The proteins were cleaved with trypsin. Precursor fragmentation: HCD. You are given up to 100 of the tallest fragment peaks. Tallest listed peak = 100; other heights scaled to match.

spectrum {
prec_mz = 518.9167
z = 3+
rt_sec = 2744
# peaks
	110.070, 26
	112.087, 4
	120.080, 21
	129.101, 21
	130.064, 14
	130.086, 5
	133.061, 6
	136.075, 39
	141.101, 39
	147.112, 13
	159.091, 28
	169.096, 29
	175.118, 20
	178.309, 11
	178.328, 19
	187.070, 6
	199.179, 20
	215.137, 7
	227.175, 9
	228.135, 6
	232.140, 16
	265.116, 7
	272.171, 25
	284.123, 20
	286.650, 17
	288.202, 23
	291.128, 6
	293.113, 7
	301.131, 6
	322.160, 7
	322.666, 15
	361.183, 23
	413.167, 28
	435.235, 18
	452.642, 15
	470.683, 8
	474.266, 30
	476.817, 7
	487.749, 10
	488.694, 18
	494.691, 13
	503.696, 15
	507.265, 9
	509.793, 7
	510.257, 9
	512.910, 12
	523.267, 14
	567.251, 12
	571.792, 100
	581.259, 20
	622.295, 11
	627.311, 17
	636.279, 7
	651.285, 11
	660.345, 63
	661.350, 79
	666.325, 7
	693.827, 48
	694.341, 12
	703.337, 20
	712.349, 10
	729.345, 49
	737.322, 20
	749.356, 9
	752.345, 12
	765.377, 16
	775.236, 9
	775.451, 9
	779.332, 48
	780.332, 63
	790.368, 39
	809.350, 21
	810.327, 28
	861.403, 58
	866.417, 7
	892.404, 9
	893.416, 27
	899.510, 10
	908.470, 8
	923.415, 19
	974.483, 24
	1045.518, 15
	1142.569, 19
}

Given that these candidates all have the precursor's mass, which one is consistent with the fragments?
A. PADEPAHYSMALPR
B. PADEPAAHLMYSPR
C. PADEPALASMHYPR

C - PADEPALASMHYPR. Matches (b and y ions) = 14 for A, 14 for B and 21 for C.

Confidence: confident, 99%
What each peak is: 175.118 = y1, 272.171 = y2, 435.235 = y3, 286.650 = y4²⁺, 703.337 = y5, 790.368 = y6, 861.403 = y7, 974.483 = y8, 487.749 = y8²⁺, 1045.518 = y9, 523.267 = y9²⁺, 1142.569 = y10, 571.792 = y10²⁺, 693.827 = y12²⁺, 729.345 = y13²⁺, 169.096 = b2, 284.123 = b3, 413.167 = b4, 581.259 = b6, 694.341 = b7, 765.377 = b8, 627.311 = y11-H2O²⁺, 141.101 = a2, 512.910 = precursor-H2O³⁺, 187.070 = internal AD, 301.131 = internal HY, 110.070 = H immonium, 112.087 = R-NH3 immonium, 136.075 = Y immonium